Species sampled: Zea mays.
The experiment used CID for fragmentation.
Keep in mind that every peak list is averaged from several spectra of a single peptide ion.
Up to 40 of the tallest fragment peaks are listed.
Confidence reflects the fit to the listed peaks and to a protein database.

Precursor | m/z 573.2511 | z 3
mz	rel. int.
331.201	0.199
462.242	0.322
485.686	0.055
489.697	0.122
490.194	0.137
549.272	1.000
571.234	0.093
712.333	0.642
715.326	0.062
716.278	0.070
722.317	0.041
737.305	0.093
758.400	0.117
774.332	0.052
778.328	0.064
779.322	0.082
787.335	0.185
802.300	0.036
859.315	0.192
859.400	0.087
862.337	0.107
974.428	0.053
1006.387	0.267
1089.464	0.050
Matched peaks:
* 331.201 = y3 +VGR
* 462.242 = y4 +M
* 549.272 = y5 +S
* 712.333 = y6 +Y
* 859.400 = y7 +F
* 974.428 = y8 +D
* 787.335 = y13^2
* 859.315 = b8
* 1006.387 = b9 +F
* 778.328 = y13-18^2
Best hit: GSSFNHNDFYSMVGR
Match confidence: 99%
Modifications: none | Intensity explained: 73% | Stretches of unproven order: G1-S2, S3-N7, V13-R15